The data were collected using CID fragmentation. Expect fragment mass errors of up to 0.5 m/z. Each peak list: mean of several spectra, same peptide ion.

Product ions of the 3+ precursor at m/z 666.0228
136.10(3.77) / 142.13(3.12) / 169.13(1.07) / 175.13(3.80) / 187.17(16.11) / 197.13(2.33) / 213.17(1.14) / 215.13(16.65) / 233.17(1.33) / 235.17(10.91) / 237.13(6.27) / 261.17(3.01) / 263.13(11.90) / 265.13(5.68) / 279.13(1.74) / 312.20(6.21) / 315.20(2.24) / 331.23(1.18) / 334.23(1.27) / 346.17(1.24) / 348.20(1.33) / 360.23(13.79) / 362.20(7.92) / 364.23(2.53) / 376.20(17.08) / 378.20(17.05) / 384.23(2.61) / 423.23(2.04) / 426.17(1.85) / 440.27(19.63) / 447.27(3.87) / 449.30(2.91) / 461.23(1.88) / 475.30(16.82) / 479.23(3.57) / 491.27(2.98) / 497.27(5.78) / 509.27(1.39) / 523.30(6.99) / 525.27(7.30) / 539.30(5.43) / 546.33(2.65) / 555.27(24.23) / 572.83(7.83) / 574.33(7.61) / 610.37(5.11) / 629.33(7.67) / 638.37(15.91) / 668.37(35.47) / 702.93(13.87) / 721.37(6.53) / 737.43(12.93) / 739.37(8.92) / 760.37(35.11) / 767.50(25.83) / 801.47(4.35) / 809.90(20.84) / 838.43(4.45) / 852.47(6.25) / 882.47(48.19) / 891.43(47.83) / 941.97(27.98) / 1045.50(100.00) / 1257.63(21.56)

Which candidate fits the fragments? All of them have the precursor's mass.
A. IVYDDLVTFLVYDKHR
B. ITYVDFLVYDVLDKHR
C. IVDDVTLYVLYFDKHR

B.

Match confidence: near certain, 99%
Explained peaks: imm Y (136.10), y1 (175.13), a2 (187.17), b2-H2O (197.13), b2 (215.13), y2 (312.20), b3-H2O (360.23), b3 (378.20), y6^2 (384.23), y3-NH3 (423.23), y3 (440.27), a4 (449.30), y8^2 (523.30), y4 (555.27), y9^2 (572.83), b5-H2O (574.33), y10^2 (629.33), y5 (668.37), y11^2 (702.93), b6 (739.37), y12^2 (760.37), y6 (767.50), y13^2 (809.90), b7 (852.47), y7 (882.47), y14^2 (891.43), y15^2 (941.97), y8 (1045.50), y10 (1257.63)